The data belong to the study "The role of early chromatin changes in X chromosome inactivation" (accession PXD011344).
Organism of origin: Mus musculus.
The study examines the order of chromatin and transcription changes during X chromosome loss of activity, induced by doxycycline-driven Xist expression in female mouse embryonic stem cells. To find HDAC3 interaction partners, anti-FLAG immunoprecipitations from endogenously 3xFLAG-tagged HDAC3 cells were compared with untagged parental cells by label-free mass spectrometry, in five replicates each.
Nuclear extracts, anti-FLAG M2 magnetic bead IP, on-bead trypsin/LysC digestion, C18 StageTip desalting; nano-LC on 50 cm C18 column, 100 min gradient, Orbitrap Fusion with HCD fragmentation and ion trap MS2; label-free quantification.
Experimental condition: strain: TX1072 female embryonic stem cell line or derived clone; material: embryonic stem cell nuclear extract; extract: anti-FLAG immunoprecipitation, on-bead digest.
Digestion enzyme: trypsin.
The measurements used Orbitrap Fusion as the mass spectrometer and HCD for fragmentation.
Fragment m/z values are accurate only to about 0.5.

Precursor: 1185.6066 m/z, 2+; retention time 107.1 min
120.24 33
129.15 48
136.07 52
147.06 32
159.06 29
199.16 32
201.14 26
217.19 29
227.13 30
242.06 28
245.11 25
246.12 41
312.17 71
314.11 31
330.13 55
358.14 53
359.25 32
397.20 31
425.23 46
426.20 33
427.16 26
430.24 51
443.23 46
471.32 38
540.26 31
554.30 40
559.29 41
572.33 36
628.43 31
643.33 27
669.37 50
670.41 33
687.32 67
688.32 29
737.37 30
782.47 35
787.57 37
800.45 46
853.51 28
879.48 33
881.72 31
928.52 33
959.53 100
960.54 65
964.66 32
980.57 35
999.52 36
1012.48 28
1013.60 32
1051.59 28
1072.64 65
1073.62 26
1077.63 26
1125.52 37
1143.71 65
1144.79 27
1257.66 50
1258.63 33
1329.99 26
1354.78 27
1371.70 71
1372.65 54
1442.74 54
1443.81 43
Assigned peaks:
| m/z | ion |
|---|---|
| 147.06 | y1+ +K |
| 246.12 | y2+ +V |
| 430.24 | y4+ +AI |
| 559.29 | y5+ +E |
| 787.57 | y7+ +EV |
| 959.53 | y9+ +GD |
| 1072.64 | y10+ +L |
| 1143.71 | y11+ +A |
| 1257.66 | y12+ +N |
| 1371.70 | y13+ +N |
| 1442.74 | y14+ +A |
| 964.66 | y18++ |
| 1077.63 | y20++ +LL |
| 217.19 | b2+ +ES |
| 330.13 | b3+ +L |
| 443.23 | b4+ +L |
| 572.33 | b5+ +E |
| 687.32 | b6+ +D |
| 800.45 | b7+ +I |
| 928.52 | b8+ +Q |
| 999.52 | b9+ +A |
| 129.15 | y1-H2O+ |
| 199.16 | b2-H2O+ |
| 312.17 | b3-H2O+ |
| 425.23 | b4-H2O+ |
| 554.30 | b5-H2O+ |
| 669.37 | b6-H2O+ |
| 782.47 | b7-H2O+ |
| 1012.48 | y19-H2O++ or y19-NH3++ |
| 688.32 | b6+ M+1 |
| 960.54 | y9+ M+1 |
| 1073.62 | y10+ M+1 |
| 1144.79 | y11+ M+1 |
| 1258.63 | y12+ M+1 |
| 1372.65 | y13+ M+1 |
| 1443.81 | y14+ M+1 |
Call: ESLLEDIQANNALGDEVEAIVK, probability 99%
Formula: C101H168N26O39 | Error: +1.0 ppm | Share of listed intensity explained: 65% | Bonds covered: 17 of 21 | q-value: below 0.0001 | Protein: Protein Shroom2 (Shroom2, A2ALU4) | Residues: 1321-1342 | Protein's organism: Mus musculus | Precursor neutral mass: 2369.199 Da | Order not fixed by the main ion series: E1-S2, G14-D15, E16-V17, A19-I20